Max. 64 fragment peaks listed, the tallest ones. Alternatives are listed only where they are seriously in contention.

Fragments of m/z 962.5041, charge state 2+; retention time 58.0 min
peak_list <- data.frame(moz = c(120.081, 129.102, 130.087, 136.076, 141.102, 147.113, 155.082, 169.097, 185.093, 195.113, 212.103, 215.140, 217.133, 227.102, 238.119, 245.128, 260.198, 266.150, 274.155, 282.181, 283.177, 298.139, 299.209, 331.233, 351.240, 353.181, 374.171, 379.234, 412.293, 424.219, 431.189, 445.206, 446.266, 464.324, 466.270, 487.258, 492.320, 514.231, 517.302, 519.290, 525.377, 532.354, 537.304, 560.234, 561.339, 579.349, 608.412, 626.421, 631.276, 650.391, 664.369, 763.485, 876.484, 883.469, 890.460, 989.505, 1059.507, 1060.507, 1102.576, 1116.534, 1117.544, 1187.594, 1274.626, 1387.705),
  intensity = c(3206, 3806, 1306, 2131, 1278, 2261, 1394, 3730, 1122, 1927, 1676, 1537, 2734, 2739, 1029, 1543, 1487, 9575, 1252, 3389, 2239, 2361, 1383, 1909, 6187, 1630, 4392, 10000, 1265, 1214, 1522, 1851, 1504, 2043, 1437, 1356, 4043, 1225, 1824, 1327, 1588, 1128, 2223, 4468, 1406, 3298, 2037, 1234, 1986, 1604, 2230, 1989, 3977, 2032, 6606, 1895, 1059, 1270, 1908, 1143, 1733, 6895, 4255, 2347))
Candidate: ASPPAILSPEAPEFADALK
Assignment confidence: confident
Modifications: none | Molecular formula: C88H138N20O28 | Mass error: -2.8 ppm | Bonds covered: 13 of 18 | Neutral mass: 1922.994 Da | Cleavage: one end was not made by the enzyme | Order taken from the database: A1-S2, P9-A11, P12-E13
Marked peaks:
120.081,immonium F
129.102,y1-H2O
130.087,y1-NH3
147.113,y1
238.119,b3-H2O
260.198,y2
266.150,int(PPA)
282.181,int(PAI)
298.139,int(PEA)
331.233,y3
353.181,b4
374.171,int(PEF)
379.234,int(PPAI)
424.219,b5
445.206,int(APEF)
446.266,y4
492.320,int(PPAIL)
517.302,y5
519.290,b6-H2O
537.304,b6
560.234,int(PEFAD)
579.349,int(PPAILS)
631.276,int(PEFADA)
650.391,b7
664.369,y6
883.469,y17 2+
890.460,y8
1187.594,y11
1274.626,y12
1387.705,y13

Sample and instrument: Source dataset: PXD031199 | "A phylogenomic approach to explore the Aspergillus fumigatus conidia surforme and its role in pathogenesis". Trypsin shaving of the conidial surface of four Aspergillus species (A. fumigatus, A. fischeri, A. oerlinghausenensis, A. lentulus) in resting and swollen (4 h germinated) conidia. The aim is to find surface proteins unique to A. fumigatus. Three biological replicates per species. Sample details: material: conidial surface peptides (trypsin shaving); medium: potato dextrose agar. Digestion enzyme: trypsin. The peptides were measured on Q Exactive HF.